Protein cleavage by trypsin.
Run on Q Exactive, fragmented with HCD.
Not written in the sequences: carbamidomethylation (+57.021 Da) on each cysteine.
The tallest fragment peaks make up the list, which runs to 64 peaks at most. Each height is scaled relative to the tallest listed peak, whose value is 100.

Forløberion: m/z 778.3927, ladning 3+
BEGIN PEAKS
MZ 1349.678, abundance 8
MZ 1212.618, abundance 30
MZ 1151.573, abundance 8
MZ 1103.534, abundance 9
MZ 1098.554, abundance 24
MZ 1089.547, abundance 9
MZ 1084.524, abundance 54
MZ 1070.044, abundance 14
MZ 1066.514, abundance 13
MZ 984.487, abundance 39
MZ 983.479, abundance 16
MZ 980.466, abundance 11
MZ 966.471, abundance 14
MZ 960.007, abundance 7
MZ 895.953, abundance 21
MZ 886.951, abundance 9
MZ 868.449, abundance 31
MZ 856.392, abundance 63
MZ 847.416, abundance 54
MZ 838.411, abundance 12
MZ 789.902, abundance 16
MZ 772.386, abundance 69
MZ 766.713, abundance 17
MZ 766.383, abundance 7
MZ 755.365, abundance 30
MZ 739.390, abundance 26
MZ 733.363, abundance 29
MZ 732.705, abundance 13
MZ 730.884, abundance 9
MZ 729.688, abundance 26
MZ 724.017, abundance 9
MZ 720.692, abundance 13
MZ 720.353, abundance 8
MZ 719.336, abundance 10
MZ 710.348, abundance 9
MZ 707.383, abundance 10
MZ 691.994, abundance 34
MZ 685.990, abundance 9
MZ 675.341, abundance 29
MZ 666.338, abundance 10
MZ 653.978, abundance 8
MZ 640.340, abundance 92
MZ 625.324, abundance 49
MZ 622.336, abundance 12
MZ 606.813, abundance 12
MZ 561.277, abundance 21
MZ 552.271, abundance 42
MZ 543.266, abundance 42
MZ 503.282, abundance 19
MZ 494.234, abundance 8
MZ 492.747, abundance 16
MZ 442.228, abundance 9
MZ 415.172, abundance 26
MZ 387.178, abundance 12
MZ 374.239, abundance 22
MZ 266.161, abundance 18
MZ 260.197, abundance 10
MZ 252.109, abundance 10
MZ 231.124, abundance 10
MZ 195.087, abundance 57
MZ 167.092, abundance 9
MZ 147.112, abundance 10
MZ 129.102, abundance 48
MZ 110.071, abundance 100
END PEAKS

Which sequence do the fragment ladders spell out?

Taking the precursor at m/z 778.3927 with its charge of 3+, we get a neutral mass of 2332.156 Da.

Beginning at water plus a proton (19.018), read the y ions from the C-terminus:
y1 147.112: +128.094 = K
y2 260.197: +113.085 = L/I
y3 374.239: +114.042 = N
y4 503.282: +129.043 = E
y5 640.340: +137.058 = H
y6 755.365: +115.025 = a mass that would fit D
y7 868.449: +113.084 = L/I
y8 983.479: +115.030 = D
y9 1084.524: +101.045 = T
y10 1212.618: +128.094 = K
y11 1349.678: +137.060 = H
Delta mass, final y ion to intact peptide (MH+): 983.49 = a gap (residues unknown)

b series read N-terminus first; origin at a proton (1.007):
b2 195.087: +194.080 = perhaps G + H (order unknown)
b3 252.109: +57.022 = G
b4 415.172: +163.063 = Y
b5 543.266: +128.094 = K
b? 856.392: +313.126 = a gap (residues unknown)
b? 984.487: +128.095 = K

That gives [194.080]GYK[313.126]KHKTDL[115.025]HENLK; these steps do not settle the rest. I and L are not distinguished.

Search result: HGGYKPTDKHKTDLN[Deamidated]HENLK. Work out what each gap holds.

- HG: calculated 194.080, observed 194.080
- PTD: calculated 313.127, observed 313.126
- N[Deamidated]: calculated 115.027, observed 115.025
The whole peptide comes to 2332.156 Da, against 2332.156 measured.

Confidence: almost certain
Fragment ions:
110.071 → imm H
129.102 → y1-H2O
147.112 → y1
167.092 → a2
195.087 → b2
252.109 → b3
260.197 → y2
266.161 → internal KH
374.239 → y3
387.178 → a4
415.172 → b4
442.228 → internal KPTD
492.747 → b9²⁺
494.234 → internal HENL
503.282 → y4
543.266 → b5
552.271 → b10-H2O²⁺
561.277 → b10²⁺
606.813 → y10²⁺
625.324 → b11²⁺
640.340 → y5
666.338 → y11-H2O²⁺
675.341 → y11²⁺
707.383 → internal PTDKHK
732.705 → y19³⁺
733.363 → b13²⁺
739.390 → y12²⁺
755.365 → y6
772.386 → precursor-H2O³⁺
789.902 → b14²⁺
838.411 → b15-H2O²⁺
847.416 → b15²⁺
856.392 → b8
868.449 → y7
886.951 → y15-H2O²⁺
895.953 → y15²⁺
960.007 → y16²⁺
966.471 → b9-H2O
980.466 → b17²⁺
983.479 → y8
984.487 → b9
1066.514 → y9-H2O
1070.044 → y18²⁺
1084.524 → y9
1089.547 → y19-H2O²⁺
1098.554 → y19²⁺
1103.534 → b10-H2O
1212.618 → y10
1349.678 → y11